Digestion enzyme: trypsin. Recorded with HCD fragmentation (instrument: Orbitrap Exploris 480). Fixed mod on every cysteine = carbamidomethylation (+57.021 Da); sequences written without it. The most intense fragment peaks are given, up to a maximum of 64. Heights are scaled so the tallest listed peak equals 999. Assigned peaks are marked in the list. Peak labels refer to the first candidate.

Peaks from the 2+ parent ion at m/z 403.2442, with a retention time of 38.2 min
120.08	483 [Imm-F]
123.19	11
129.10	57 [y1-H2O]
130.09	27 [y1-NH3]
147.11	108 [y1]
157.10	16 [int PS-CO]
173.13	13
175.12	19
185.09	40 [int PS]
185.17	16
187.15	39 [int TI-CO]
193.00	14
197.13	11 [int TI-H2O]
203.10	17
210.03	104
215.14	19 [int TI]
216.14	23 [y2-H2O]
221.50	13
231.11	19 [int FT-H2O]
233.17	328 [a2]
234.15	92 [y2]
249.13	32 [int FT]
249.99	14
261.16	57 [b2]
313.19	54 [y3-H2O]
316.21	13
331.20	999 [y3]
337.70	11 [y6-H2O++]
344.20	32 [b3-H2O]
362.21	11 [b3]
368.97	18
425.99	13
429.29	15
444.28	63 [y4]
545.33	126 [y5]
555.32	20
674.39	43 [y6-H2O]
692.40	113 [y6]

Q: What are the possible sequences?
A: LFTIPSK
Confidence: confident

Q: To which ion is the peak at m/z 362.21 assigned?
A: Peak m/z 362.21 -> b3: the first 3 residues (LFT), charge 1+.

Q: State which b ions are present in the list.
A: b2 and b3.